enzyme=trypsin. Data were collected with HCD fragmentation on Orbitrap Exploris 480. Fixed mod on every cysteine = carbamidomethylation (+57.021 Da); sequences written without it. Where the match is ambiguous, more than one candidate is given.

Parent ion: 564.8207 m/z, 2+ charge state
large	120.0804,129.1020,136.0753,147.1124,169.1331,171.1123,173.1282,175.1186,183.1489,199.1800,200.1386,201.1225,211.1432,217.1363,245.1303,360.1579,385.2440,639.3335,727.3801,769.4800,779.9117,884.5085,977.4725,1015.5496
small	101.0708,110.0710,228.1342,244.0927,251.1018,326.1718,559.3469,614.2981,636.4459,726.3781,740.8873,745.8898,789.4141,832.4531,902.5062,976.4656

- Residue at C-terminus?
  Lysine, i.e. K.

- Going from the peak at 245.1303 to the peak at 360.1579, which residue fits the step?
  The residue matching the gap of 115.0276 is aspartate (D), residue mass 115.0269.

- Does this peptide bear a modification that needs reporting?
  No reportable modification.

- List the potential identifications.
  LMDPLAELVK - 0.99

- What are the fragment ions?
  y1	147.11
y5	559.35
y7	769.48
y7 2+	385.24
y8	884.51
y9	1015.55
b2	245.13
b3	360.16
y1-H2O	129.10
a2	217.14
internal PL-CO	183.15
internal PL	211.14
internal DPL	326.17

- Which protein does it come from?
  RNA binding protein with S1 RNA-binding domain (BT_1238, Q8A8C9, Bacteroides thetaiotaomicron), residues 449 to 458; the same sequence is also encoded elsewhere (other genes: 26).

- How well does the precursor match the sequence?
  Calc. m/z 564.8203, error +0.7 ppm.

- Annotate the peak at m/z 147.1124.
  m/z 147.1124 is y1: the last residue (K), charge 1+.

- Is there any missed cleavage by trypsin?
  There are none.